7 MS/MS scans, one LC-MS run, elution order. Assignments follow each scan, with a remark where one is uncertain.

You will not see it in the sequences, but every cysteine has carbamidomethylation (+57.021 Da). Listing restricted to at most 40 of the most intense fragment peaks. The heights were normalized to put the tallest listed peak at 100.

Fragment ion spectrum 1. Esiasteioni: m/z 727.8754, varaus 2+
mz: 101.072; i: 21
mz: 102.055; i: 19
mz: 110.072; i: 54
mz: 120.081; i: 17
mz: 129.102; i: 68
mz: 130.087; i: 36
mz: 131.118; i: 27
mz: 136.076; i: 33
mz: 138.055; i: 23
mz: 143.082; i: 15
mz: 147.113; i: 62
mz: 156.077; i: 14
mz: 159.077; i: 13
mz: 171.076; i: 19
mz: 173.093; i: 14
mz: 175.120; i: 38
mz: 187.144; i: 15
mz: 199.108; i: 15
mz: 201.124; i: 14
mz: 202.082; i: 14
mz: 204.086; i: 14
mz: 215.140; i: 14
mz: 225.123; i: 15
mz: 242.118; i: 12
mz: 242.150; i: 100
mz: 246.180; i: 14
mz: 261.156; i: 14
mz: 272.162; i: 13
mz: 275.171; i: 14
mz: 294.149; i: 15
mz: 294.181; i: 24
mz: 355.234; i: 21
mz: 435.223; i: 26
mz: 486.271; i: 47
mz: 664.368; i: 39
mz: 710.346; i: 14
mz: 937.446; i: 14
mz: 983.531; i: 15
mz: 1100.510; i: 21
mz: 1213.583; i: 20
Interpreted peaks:
b2: 242.150
y1-18: 129.102
y1: 147.113
immonium H: 110.072
y5: 486.271
y1-17: 130.087
immonium Y: 136.076
b3: 355.234
y10: 1100.510
immonium Q: 101.072
y11: 1213.583
immonium E: 102.055
b2-17: 225.123
y9: 937.446
y3: 275.171
Sequences that fit:
* IQIYNEAHPNAGK, 0.99
Monoisotopic mass: 1453.7314 Da
Matched intensity: 55%
Source protein: Coiled-coil domain-containing protein mdt-28 (mdt-28, H9G301)

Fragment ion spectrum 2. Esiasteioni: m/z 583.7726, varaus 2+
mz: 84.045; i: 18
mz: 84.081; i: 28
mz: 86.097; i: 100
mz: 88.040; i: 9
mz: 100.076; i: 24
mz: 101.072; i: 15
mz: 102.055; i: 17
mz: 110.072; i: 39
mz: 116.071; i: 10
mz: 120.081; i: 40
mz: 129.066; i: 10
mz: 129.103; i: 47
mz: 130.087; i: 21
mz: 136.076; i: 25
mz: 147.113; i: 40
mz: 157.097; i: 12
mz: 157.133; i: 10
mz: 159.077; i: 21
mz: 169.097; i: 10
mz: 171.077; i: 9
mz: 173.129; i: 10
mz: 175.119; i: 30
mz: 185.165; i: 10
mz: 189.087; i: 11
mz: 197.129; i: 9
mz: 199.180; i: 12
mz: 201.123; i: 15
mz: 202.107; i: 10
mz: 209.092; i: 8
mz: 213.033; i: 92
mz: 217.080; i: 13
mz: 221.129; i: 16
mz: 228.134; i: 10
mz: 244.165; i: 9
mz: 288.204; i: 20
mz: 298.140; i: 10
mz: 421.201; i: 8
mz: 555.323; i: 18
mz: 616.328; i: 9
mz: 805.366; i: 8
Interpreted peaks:
immonium L/I: 86.097
y1: 175.119
immonium E-18: 84.045
immonium E: 102.055
immonium D: 88.040
y7: 805.366
Sequences that fit:
* M[Oxidation]TLDDVETAR, 0.60

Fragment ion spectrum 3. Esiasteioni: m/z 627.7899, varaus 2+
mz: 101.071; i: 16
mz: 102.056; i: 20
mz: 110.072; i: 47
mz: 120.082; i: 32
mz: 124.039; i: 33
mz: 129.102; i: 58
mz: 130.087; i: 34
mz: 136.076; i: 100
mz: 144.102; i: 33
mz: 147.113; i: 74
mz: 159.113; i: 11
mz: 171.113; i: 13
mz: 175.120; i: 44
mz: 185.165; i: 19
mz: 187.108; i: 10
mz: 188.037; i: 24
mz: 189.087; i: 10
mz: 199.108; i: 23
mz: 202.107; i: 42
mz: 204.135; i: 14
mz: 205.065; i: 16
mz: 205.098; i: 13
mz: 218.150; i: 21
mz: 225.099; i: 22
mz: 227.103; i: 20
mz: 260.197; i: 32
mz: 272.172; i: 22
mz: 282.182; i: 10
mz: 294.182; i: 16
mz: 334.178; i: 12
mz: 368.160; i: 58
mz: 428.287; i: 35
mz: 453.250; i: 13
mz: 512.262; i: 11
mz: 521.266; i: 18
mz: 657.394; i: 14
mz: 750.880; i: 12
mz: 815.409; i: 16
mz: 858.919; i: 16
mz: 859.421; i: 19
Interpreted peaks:
immonium Y: 136.076
y1: 147.113
y1-18: 129.102
y4: 428.287
y1-17: 130.087
y2: 218.150
b2: 205.065
y7: 657.394
internal-API: 282.182
Sequences that fit:
* GM[Oxidation]DDYSAAPIAK, 0.90
Monoisotopic mass: 1253.5598 Da
Matched intensity: 34%
Source protein: Uncharacterized protein F15G9.1 (F15G9.1, Q10033)

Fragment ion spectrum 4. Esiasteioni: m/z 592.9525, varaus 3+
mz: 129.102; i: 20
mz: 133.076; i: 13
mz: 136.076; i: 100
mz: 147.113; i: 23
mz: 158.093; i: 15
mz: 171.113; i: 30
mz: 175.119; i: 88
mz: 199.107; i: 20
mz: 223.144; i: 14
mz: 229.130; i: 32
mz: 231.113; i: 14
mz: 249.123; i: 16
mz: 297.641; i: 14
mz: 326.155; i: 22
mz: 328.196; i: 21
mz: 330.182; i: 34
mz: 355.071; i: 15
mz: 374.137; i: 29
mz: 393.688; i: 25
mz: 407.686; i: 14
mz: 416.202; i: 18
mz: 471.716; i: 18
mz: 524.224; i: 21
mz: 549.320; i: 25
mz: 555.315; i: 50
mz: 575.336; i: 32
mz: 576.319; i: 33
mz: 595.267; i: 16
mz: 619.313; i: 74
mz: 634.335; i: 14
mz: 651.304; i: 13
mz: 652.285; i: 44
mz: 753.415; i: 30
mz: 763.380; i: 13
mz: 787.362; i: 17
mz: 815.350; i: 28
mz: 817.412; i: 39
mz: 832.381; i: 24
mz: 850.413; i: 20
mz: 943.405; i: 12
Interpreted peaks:
immonium Y: 136.076
y5: 619.313
y5-64: 555.315
b6-17: 652.285
y7: 817.412
a2: 229.130
internal-PT-28: 171.113
y7-64: 753.415
internal-PEM[Oxidation]: 374.137
b7-17: 815.350
b7: 832.381
y1: 147.113
b6-18^2+: 326.155
b4-17: 524.224
y1-18: 129.102
internal-PT: 199.107
b8-18^2+: 471.716
b5-17: 595.267
b7-18^2+: 407.686
b5-18^2+: 297.641
b6-18: 651.304
b8-17: 943.405
Sequences that fit:
* QQFHAGYQPTPEM[Oxidation]VK, 0.90
Monoisotopic mass: 1775.8301 Da
Matched intensity: 61%
Source protein: Fatty-acid and retinol-binding protein 1 (far-6, Q9XUB7)

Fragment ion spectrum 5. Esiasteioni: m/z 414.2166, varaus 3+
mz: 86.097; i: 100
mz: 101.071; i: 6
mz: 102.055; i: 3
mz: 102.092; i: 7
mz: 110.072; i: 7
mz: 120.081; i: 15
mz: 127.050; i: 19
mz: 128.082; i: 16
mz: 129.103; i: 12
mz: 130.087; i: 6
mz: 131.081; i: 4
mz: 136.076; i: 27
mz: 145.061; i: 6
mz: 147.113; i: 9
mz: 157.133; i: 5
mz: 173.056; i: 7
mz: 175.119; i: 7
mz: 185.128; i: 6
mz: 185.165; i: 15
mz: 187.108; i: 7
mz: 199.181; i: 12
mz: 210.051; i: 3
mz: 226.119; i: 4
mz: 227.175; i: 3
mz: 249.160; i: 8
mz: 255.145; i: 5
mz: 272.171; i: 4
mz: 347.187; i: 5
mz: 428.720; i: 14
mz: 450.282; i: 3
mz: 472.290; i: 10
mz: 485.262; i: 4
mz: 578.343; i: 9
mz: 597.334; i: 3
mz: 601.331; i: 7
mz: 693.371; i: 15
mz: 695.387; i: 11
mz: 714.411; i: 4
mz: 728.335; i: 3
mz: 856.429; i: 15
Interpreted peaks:
immonium L/I: 86.097
immonium Y: 136.076
y6: 856.429
immonium F: 120.081
y5: 693.371
y6^2+: 428.720
y1-18: 129.103
y1: 147.113
y4: 578.343
b2: 173.056
immonium Q: 101.071
a2: 145.061
y1-17: 130.087
y5^2+: 347.187
y7^2+: 485.262
y3: 450.282
Sequences that fit:
* GDVIYDQFRK, 0.99
Monoisotopic mass: 1239.6248 Da
Matched intensity: 59%
Source protein: Valine--tRNA ligase (glp-4, Q9U1Q4)

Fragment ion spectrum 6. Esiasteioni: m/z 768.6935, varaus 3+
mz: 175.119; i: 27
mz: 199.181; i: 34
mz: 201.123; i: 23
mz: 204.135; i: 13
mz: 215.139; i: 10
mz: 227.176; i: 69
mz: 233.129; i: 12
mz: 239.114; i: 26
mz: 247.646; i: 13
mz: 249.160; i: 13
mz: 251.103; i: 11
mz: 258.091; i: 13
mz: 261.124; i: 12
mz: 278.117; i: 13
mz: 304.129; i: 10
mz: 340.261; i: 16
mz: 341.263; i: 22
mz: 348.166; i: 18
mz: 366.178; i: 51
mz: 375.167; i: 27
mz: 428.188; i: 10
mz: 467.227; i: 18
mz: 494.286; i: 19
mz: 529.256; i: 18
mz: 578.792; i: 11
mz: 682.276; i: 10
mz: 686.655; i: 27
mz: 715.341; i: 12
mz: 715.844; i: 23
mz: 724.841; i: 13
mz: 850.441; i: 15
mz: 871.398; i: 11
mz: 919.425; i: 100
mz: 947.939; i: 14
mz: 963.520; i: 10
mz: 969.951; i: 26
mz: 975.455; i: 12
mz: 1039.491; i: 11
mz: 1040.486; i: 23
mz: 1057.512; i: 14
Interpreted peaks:
y14^2+: 919.425
b3: 366.178
y1: 175.119
internal-HT: 239.114
y15^2+: 969.951
y8-17: 1040.486
y11-18^2+: 715.844
a2: 201.123
y3: 494.286
b3-18: 348.166
y8^2+: 529.256
b4: 467.227
y8: 1057.512
y3^2+: 247.646
y11^2+: 724.841
internal-PY-28: 233.129
internal-PY: 261.124
y8-18: 1039.491
y9^2+: 578.792
internal-PYEYE: 682.276
Sequences that fit:
* DIHTPYEYEVPSTYDRYR, 0.90
Monoisotopic mass: 2303.0495 Da
Matched intensity: 56%
Source protein: Aggrecan core protein (CELE_T23E7.2, H2KZS2)

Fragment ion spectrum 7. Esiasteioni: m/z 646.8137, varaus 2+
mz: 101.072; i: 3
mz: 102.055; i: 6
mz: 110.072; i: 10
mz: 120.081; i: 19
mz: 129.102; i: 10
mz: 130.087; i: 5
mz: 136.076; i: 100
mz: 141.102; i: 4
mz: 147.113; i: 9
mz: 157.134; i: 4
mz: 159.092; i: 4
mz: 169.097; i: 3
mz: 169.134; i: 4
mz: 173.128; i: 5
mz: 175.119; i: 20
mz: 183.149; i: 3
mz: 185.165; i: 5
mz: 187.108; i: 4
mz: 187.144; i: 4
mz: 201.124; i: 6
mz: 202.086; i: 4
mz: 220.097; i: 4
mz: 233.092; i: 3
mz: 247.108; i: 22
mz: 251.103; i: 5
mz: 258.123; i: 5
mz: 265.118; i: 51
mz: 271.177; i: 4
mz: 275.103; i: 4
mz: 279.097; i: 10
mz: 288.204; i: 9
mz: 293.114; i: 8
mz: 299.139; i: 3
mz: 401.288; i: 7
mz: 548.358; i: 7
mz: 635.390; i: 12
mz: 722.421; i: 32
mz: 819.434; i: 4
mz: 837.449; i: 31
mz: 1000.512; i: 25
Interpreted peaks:
immonium Y: 136.076
a2: 265.118
y6: 722.421
y7: 837.449
y8: 1000.512
y1: 175.119
immonium F: 120.081
y5: 635.390
internal-YD: 279.097
y2: 288.204
b2: 293.114
y4: 548.358
y3: 401.288
a1: 102.055
internal-YD-28: 251.103
y7-18: 819.434
y2-17: 271.177
b2-18: 275.103
Sequences that fit:
* EYYDSSFILR, 0.99
Monoisotopic mass: 1291.6085 Da
Matched intensity: 74%
Source protein: Failed axon connections homolog (faxc-2, Q9NAG5)

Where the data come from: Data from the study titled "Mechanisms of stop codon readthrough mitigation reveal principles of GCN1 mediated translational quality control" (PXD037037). Species listed for the study: Caenorhabditis elegans and Homo sapiens. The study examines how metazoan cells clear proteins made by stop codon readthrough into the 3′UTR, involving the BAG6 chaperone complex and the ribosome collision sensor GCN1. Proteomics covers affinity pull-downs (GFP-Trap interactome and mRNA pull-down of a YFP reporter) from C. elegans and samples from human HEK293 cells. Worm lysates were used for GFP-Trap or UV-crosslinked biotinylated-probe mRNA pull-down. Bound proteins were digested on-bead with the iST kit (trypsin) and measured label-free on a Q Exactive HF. The protein sample was treated with trypsin for digestion. Instrument used: Q Exactive HF. Fragmentation used: HCD.